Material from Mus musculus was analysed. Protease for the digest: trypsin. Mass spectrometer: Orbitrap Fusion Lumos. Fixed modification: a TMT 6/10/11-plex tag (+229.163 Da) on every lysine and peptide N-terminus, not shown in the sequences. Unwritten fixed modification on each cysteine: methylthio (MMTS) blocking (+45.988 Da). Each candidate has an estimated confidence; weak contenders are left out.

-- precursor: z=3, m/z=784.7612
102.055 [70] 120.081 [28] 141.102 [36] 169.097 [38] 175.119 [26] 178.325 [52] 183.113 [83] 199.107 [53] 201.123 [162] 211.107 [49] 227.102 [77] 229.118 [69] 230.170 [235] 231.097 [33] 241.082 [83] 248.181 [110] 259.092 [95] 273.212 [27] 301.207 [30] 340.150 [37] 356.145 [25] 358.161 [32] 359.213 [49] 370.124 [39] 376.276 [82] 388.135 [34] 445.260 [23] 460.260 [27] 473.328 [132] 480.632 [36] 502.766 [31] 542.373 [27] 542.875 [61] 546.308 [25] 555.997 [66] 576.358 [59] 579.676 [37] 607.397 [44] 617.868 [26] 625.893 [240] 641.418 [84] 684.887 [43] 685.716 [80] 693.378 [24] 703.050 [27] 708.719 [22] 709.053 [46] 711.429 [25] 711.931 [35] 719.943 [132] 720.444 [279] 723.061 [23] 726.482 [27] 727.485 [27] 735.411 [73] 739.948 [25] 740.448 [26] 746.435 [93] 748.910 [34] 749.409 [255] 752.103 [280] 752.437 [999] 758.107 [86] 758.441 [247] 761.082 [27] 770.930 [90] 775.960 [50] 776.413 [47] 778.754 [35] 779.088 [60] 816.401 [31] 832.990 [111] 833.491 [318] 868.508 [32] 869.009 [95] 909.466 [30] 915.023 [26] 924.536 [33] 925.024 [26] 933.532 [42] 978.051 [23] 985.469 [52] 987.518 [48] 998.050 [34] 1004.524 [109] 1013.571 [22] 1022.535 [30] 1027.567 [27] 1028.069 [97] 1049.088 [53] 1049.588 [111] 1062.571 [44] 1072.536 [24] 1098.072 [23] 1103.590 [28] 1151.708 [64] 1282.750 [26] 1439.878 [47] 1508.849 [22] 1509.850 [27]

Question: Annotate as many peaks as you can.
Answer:
- y1+ +K, 376.28
- y2+ +P, 473.33
- y4+ +PA, 641.42
- y9+, 1151.71
- y9++, 576.36
- y10++ +V, 625.89
- y12++ +ID, 739.95
- b1+ +A, 301.21
- b3+ +GS, 445.26
- b4+ +T, 546.31
- b5+ +F, 693.38
- b6-H3PO4+, 776.41
- b8-H3PO4+, 1004.52
- b9-H3PO4+, 1103.59
- a1+, 273.21
- p-H3PO4+++, 752.10
- p-H2O+++, 778.75
- p-NH3+++, 779.09
- Imm-F, 120.08
- whole tag, 230.17
- y12++ M+1, 740.45

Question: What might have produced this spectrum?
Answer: AGSTFT[+79.9663]IDVPISGRPAPK
Probability correct: 99%

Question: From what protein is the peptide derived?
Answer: Titin (Ttn, A2ASS6), residues 30450 to 30467.

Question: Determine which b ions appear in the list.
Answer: b1, b3, b4 and b5.

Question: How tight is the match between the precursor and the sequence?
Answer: Computed m/z 784.7625, giving -1.6 ppm error.